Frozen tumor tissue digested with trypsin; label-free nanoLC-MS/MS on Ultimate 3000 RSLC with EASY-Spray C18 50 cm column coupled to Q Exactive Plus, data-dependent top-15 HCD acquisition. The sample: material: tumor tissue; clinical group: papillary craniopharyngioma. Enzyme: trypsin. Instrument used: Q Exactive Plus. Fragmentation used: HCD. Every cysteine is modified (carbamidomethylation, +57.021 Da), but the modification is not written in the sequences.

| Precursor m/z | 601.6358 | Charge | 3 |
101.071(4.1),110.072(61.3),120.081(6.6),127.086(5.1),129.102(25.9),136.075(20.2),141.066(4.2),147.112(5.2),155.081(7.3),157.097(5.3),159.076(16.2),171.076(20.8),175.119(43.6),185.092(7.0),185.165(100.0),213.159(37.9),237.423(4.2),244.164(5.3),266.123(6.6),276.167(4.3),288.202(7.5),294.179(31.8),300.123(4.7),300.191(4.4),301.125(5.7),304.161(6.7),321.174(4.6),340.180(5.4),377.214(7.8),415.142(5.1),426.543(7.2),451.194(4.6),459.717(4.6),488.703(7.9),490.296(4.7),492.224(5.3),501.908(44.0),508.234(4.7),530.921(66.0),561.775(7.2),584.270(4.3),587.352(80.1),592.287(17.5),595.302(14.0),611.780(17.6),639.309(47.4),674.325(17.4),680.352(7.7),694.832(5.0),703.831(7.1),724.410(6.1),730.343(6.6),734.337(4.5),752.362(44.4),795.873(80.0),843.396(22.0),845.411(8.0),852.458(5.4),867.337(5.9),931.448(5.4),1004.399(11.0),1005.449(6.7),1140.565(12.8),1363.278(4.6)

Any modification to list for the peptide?
The answer is no.

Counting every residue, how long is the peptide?
It has 15 residues.

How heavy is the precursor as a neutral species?
First m/z − 1.00728, then × 3: 1801.886 Da.

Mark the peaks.
Q immonium at 101.071; H immonium at 110.072; internal SP-CO at 157.097; y1 at 175.119; internal SP at 185.092; a2 at 185.165; b2 at 213.159; internal HQ at 266.123; y2 at 276.167; y5++ at 294.179; b3 at 300.191; y3 at 377.214; internal SPEH at 451.194; y4 at 490.296; y12+++ at 501.908; y13+++ at 530.921; y9-H2O++ at 561.775; y5 at 587.352; y10++ at 639.309; y11-H2O++ at 694.832; y11++ at 703.831; y6 at 724.410; y12++ at 752.362; y13++ at 795.873; y14++ at 845.411; y7 at 852.458; y9 at 1140.565

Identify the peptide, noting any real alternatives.
LVSPEHQCQHPLTTR - confident